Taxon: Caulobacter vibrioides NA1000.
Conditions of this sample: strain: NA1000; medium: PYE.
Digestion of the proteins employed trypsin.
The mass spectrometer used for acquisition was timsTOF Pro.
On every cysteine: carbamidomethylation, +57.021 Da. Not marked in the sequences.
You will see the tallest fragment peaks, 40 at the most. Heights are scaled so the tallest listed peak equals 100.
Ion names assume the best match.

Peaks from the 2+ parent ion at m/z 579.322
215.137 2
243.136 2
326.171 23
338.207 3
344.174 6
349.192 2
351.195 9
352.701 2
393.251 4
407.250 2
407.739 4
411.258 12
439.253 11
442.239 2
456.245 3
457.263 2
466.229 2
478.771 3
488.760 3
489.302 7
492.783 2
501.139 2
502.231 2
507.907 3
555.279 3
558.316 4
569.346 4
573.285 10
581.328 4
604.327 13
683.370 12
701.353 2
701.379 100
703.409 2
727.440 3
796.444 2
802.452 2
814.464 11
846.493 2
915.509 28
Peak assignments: a2 (215.137) | b2 (243.136) | b3-H2O (326.171) | y7(2+) (351.195) | y8(2+) (407.739) | b4-H2O (439.253) | b4 (457.263) | y5 (489.302) | internal PN(deam)TVAA (555.279) | y6 (604.327) | y7-H2O (683.370) | y7 (701.379) | y8-H2O (796.444) | y8 (814.464) | y9 (915.509)
Assignment: ELTLPN(deam)TVAAK
ID confidence: confident
Alternative assignments: n/a
PTMs: deamidation on N6
Monoisotopic mass: 1156.6340 Da
Protein: Ferrichrome-iron receptor (CCNA_01856, A0A0H3C999)
Protein positions: 664-674
Protein's organism: Caulobacter vibrioides
Order not shown by the fragments: E1-L2, T7-K11